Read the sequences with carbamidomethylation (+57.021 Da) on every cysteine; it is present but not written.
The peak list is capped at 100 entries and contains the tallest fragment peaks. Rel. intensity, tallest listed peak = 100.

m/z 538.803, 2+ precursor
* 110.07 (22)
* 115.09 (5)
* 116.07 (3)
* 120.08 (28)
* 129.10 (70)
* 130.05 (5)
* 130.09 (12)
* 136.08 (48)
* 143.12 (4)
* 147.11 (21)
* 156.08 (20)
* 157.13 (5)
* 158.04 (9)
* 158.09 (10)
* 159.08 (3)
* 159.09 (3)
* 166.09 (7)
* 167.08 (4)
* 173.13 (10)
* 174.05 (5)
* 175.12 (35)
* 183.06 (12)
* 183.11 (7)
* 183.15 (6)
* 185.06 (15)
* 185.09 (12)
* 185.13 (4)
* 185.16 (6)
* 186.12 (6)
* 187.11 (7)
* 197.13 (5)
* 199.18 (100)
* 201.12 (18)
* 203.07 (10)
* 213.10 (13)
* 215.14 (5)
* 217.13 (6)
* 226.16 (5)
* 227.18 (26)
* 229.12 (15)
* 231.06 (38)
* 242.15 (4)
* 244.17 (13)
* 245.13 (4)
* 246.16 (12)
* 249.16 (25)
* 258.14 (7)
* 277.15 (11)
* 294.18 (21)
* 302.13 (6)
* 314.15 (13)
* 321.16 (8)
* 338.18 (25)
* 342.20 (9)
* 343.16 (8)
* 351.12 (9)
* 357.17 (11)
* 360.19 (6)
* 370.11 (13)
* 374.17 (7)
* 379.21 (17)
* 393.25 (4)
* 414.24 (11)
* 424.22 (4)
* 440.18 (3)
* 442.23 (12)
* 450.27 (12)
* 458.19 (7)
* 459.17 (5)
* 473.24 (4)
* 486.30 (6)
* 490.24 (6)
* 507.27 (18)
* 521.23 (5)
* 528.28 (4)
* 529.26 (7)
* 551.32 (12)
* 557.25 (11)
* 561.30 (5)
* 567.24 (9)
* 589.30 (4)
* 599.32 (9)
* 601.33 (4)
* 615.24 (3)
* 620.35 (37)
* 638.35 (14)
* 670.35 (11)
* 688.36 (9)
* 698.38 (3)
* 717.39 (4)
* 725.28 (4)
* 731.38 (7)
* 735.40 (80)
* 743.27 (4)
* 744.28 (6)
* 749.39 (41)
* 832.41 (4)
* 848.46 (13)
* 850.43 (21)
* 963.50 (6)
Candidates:
#1 LLDPSTGVFK (99%)
Modifications: none | Elemental formula: C50H81N11O15 | Intensity explained: 37% | Bonds covered: 8 of 9 | Residues whose order the peaks leave open: none
Identified fragments: y1 at 147.11; y2 at 294.18; y3 at 393.25; y4 at 450.27; y5 at 551.32; y6 at 638.35; y7 at 735.40; y8 at 850.43; b2 at 227.18; b3 at 342.20; y1-H2O at 129.10; y1-NH3 at 130.09; y2-NH3 at 277.15; y7-H2O at 717.39; y8-H2O at 832.41; a2 at 199.18; int. TGV at 258.14; int. PSTG at 343.16; int. PSTGV at 442.23; int. PSTGVF at 589.30; immonium F at 120.08

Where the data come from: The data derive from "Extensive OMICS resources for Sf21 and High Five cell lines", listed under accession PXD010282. Species listed for the study: Spodoptera frugiperda and Trichoplusia ni. Sample details: strain: Sf21; material: cells; extract: tryptic peptides, high pH reversed-phase prefractionated; method: MaxQuant Andromeda peak list, HCD FTMS. Proteins were subjected to digestion with trypsin. The software merged each recognised isotope cluster into one peak at charge 1.